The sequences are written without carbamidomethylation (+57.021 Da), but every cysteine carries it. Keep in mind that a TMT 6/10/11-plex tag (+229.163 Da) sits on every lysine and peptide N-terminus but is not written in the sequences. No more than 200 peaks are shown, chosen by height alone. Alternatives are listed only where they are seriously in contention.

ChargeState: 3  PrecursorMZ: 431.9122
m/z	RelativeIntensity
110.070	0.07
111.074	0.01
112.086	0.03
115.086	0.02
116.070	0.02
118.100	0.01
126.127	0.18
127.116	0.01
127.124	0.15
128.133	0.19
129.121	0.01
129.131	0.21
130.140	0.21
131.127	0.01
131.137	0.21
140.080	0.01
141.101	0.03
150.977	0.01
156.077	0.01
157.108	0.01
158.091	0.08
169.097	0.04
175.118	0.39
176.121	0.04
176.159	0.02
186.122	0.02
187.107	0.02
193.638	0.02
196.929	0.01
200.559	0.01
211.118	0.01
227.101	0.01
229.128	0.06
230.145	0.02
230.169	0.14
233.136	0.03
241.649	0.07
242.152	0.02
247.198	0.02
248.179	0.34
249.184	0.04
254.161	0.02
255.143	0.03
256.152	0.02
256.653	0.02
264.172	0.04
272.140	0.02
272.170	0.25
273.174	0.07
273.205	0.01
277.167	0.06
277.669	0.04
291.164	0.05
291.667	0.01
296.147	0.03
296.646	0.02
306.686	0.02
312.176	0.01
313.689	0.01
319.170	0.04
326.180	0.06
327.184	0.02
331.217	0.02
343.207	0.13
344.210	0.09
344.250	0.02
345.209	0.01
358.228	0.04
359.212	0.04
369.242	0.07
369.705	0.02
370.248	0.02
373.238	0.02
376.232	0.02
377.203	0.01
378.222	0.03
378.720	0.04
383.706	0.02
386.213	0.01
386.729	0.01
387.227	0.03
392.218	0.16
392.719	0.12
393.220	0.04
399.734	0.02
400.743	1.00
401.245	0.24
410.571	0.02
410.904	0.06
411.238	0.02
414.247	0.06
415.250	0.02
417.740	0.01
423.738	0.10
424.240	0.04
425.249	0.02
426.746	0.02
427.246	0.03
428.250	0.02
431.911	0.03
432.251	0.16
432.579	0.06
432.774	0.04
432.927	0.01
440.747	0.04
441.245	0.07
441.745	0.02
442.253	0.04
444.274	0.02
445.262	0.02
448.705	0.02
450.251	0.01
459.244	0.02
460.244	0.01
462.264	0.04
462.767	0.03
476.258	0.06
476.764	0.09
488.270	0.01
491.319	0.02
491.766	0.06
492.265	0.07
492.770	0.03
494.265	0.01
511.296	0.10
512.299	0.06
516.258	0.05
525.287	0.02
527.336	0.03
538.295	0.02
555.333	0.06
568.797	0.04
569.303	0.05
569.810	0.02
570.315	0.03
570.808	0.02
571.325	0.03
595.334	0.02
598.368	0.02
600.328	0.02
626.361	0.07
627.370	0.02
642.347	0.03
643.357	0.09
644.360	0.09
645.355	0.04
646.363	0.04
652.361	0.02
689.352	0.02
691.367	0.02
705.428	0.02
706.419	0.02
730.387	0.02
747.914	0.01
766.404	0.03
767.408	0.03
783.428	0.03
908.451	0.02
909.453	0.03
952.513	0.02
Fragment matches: 175.118 (y1); 343.207 (y3); 414.247 (y4); 511.296 (y5); 256.152 (y5^2); 908.451 (y9); 193.638 (b1^2); 306.686 (b3^2); 783.428 (b5); 392.218 (b5^2); 440.747 (b6^2); 476.258 (b7^2); 157.108 (y1-H2O); 158.091 (y1-NH3); 229.128 (y2-NH3); 326.180 (y3-NH3); 494.265 (y5-NH3); 595.334 (b3-NH3); 652.361 (b4-NH3); 766.404 (b5-NH3); 383.706 (b5-NH3^2); 431.911 (precursor^3); 112.086 (Imm-R-NH3); 230.169 (cleaved tag); 126.127 (reporter ion); 127.124 (reporter ion); 128.133 (reporter ion); 129.131 (reporter ion); 130.140 (reporter ion); 131.137 (reporter ion); 176.121 (y1 M+1); 327.184 (y3-NH3 M+1); 392.719 (b5^2 M+1); 393.220 (b5^2 M+2); 415.250 (y4 M+1); 512.299 (y5 M+1); 767.408 (b5-NH3 M+1)
Putative peptide: RPEGNPAPAR
Confidence: very strong
Molecular formula: C52[13C]4H93N18[15N]O16; Precursor mass error: -0.3 ppm; Explained intensity: 35%; Backbone bonds with an ion: 6 of 9; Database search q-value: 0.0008; Species: Mus musculus; Measured neutral mass: 1292.715 Da; Residues the ladder does not order: P2-E3, G4-N5, P8-A9

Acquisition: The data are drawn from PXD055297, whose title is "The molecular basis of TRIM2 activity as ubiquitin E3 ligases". Organisms in this study: Homo sapiens and Mus musculus. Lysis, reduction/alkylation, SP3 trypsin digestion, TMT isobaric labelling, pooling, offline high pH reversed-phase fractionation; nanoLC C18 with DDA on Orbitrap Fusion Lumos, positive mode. Protease for the digest: trypsin. Dissociation method: HCD.